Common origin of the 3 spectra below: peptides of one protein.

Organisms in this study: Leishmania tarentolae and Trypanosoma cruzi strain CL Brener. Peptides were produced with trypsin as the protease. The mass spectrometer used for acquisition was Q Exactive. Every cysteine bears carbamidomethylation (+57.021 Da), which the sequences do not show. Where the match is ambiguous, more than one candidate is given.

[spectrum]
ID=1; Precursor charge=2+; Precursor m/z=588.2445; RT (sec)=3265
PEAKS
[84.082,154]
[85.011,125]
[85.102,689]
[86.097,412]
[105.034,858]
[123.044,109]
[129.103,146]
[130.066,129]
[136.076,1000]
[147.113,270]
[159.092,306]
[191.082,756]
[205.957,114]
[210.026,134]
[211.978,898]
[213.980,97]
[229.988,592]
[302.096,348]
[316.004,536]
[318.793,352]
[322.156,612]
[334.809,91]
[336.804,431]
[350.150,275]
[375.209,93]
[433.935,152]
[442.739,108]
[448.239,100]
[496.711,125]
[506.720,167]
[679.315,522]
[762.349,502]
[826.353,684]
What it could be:
  YWM[+15.9949]CAATEK | very strong, 99%
Interpreted peaks: K-17 immonium = 84.08, y1-18 = 129.10, Y immonium = 136.08, y1 = 147.11, W immonium = 159.09, a2 = 322.16, b2 = 350.15, y4 = 448.24, y8^2 = 506.72, y6 = 679.32, y7-64 = 762.35, y7 = 826.35

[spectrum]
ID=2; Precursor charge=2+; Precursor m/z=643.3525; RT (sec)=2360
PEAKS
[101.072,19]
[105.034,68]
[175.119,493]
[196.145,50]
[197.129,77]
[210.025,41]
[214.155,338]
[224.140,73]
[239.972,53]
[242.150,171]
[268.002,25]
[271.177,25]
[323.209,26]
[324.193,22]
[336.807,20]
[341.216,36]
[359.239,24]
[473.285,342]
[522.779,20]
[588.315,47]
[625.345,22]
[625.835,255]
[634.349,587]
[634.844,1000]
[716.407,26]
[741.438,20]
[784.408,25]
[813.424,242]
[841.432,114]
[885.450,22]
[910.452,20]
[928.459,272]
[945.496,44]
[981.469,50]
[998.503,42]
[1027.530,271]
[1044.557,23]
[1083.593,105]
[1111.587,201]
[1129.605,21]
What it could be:
  QIVSGGRDNALR | very strong, 99%
Interpreted peaks: a1 = 101.07, y1 = 175.12, a2 = 214.16, b2-18 = 224.14, b2 = 242.15, y2-17 = 271.18, b3-18 = 323.21, b3-17 = 324.19, b3 = 341.22, y3 = 359.24, y4 = 473.29, y10^2 = 522.78, y5 = 588.32, precursor-18^2 = 634.35, precursor-17^2 = 634.84, y7-17 = 784.41, b8 = 813.42, y8-17 = 841.43, y9-17 = 928.46, y9 = 945.50, b10-17 = 981.47, b10 = 998.50, y10-17 = 1027.53, y10 = 1044.56, a11 = 1083.59, b11 = 1111.59

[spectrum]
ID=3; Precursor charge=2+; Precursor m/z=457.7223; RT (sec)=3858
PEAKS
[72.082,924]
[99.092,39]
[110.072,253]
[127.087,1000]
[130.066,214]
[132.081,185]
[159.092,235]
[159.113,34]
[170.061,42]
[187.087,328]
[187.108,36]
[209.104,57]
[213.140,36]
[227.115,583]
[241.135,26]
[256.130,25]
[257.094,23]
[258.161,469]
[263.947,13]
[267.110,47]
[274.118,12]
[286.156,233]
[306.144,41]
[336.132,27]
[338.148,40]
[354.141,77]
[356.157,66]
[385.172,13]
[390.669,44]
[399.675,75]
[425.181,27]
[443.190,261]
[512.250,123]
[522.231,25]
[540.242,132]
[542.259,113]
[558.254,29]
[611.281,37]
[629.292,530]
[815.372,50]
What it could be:
  VWSVSEHA | very strong, 99%
Interpreted peaks: V immonium = 72.08, H immonium = 110.07, W immonium = 159.09, int(SV-28) = 159.11, int(SV) = 187.11, y2-18 = 209.10, y2 = 227.12, a2 = 258.16, int(EH) = 267.11, int(WS) = 274.12, b2 = 286.16, y6-18^2 = 306.14, int(SEH-18) = 336.13, y3-18 = 338.15, int(SEH) = 354.14, y3 = 356.16, y4-18 = 425.18, y4 = 443.19, y5 = 542.26, y6-18 = 611.28, y6 = 629.29, y7 = 815.37

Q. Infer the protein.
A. Activated protein kinase C receptor homolog (Tc00.1047053511211.120, Q4DTN2, Trypanosoma cruzi).

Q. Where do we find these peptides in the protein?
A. QIVSGGRDNALR (123-134), YWMCAATEK (250-258), VWSVSEHA (311-318).

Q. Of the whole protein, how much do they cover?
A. In residues: 29 of 318, or 9%.